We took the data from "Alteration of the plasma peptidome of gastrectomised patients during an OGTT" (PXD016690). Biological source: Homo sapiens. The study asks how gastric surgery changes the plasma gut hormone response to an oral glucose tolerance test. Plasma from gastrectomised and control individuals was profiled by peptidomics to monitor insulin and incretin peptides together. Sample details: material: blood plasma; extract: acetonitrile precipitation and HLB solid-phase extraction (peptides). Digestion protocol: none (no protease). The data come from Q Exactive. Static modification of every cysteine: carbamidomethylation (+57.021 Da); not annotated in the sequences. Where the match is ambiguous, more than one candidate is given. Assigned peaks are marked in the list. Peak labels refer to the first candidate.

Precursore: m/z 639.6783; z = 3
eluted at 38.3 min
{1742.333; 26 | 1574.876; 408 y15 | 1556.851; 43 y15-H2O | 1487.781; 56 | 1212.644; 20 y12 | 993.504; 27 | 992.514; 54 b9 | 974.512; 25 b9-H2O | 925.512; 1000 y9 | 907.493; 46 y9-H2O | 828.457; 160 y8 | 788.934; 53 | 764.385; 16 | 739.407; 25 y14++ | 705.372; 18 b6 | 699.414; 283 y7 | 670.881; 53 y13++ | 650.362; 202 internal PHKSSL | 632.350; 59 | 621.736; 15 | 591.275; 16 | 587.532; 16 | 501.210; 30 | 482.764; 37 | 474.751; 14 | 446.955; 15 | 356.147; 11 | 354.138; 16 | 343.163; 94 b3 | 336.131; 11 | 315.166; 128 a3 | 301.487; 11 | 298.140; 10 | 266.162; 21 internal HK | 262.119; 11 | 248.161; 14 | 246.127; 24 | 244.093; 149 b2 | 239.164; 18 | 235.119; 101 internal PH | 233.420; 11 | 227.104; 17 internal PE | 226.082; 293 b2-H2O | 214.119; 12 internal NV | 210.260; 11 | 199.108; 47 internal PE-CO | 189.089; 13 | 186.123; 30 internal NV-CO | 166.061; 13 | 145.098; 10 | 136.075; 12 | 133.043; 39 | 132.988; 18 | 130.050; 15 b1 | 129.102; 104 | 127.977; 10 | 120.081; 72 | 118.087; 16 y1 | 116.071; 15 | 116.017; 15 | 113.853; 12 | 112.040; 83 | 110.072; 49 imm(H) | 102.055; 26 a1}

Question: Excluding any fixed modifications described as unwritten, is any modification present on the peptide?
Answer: Yes, list acetylation on the N-terminus.

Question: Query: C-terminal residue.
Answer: It is valine (V).

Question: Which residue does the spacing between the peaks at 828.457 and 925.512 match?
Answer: Subtraction gives 97.055, which matches the residue mass of proline (P) (97.053).

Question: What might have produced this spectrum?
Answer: (+42.01)-SNVPHKSSLPEGIRPGTV, 99%

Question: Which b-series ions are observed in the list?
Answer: b1, b2, b3, b6 and b9.

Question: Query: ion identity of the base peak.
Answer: m/z 925.512 is assigned as y9, that is, the last 9 residues (PEGIRPGTV), charge 1+.